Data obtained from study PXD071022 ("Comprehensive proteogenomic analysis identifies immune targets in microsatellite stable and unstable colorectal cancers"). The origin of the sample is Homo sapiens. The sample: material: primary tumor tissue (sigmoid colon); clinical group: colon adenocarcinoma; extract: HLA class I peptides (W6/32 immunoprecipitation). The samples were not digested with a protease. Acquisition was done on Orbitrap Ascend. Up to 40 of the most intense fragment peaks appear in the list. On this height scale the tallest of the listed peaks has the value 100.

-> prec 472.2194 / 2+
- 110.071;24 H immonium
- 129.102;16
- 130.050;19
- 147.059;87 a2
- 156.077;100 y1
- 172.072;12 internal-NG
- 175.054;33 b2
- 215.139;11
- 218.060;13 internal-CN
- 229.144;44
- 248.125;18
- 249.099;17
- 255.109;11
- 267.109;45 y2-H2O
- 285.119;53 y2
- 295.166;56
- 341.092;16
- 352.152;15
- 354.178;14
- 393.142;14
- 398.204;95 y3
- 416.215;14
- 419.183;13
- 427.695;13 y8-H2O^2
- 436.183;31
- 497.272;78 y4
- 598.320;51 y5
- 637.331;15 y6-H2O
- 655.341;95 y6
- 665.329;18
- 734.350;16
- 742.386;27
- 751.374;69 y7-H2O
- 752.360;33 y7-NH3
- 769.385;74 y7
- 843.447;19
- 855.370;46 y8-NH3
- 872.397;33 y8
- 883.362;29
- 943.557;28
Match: ACNGTVIEH
Est. probability: 0.99
Other contenders: none in contention
Mods: none
Chemical formula: C38H62N12O14S
Theoretical neutral mass: 942.4229 Da
Precursor mass error: +1.4 ppm
Intensity explained: 68%
Cleavages seen: 8 of 8
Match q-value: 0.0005
Order not shown by the fragments: none